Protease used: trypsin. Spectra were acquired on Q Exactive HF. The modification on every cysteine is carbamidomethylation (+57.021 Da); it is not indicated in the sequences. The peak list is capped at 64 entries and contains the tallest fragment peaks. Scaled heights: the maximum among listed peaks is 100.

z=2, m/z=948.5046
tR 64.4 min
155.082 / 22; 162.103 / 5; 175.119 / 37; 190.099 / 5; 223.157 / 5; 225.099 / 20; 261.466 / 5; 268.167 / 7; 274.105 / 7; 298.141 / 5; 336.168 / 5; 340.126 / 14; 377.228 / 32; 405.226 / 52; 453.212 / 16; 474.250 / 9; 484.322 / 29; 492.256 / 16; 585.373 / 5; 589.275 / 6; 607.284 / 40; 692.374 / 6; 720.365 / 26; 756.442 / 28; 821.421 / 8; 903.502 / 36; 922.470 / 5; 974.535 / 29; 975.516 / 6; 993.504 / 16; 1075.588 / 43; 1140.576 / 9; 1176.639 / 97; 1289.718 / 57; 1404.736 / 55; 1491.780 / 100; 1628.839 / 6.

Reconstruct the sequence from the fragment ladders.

Precursor record: m/z 948.5046 | charge 2+ | neutral mass 1894.995 Da.

From the C-terminus, the y series, with water plus one proton (19.018) as its origin:
y1 175.119: +156.101 = R
y? 484.322: +309.203 = an unread stretch
y? 585.373: +101.051 = T
y? 756.442: +171.069 = perhaps G + N (order unknown)
y? 903.502: +147.060 = F
y? 974.535: +71.033 = A
y? 1075.588: +101.053 = T
y? 1176.639: +101.051 = T
y? 1289.718: +113.079 = L/I
y? 1404.736: +115.018 = D
y? 1491.780: +87.044 = S
y? 1628.839: +137.059 = H
Step from the final y ion to the whole peptide (MH+): 267.16 = an unread stretch

Start at 1.007 (a proton) and follow the b series from the N-terminus:
b2 155.082: +154.075 = perhaps G + P (order unknown)
b3 268.167: +113.085 = L/I
b4 405.226: +137.059 = H
b5 492.256: +87.030 = S
b6 607.284: +115.028 = D
b7 720.365: +113.081 = L/I
b8 821.421: +101.056 = T
b9 922.470: +101.049 = T
b10 993.504: +71.034 = A
b11 1140.576: +147.072 = F

Sequence with mass gaps: (154.075 Da)LHSDLTTAF(171.069 Da)T(309.203 Da)R. Mass does not tell L from I, so L stands for either.

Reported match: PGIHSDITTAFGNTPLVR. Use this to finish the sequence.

PG weighs 154.074, for the gap of 154.075.
GN weighs 171.064, for the gap of 171.069.
PLV weighs 309.205, for the gap of 309.203.
Whole peptide: calculated 1894.990 Da, measured 1894.995.

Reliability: 99%
Labelled peaks: 155.082 -> b(2), 175.119 -> y(1), 225.099 -> int HS, 268.167 -> b(3), 340.126 -> int HSD, 377.228 -> a(4), 405.226 -> b(4), 453.212 -> int IHSD, 474.250 -> b(5)-H2O, 484.322 -> y(4), 492.256 -> b(5), 585.373 -> y(5), 589.275 -> b(6)-H2O, 607.284 -> b(6), 692.374 -> a(7), 720.365 -> b(7), 756.442 -> y(7), 821.421 -> b(8), 903.502 -> y(8), 922.470 -> b(9), 974.535 -> y(9), 993.504 -> b(10), 1075.588 -> y(10), 1140.576 -> b(11), 1176.639 -> y(11), 1289.718 -> y(12), 1404.736 -> y(13), 1491.780 -> y(14), 1628.839 -> y(15)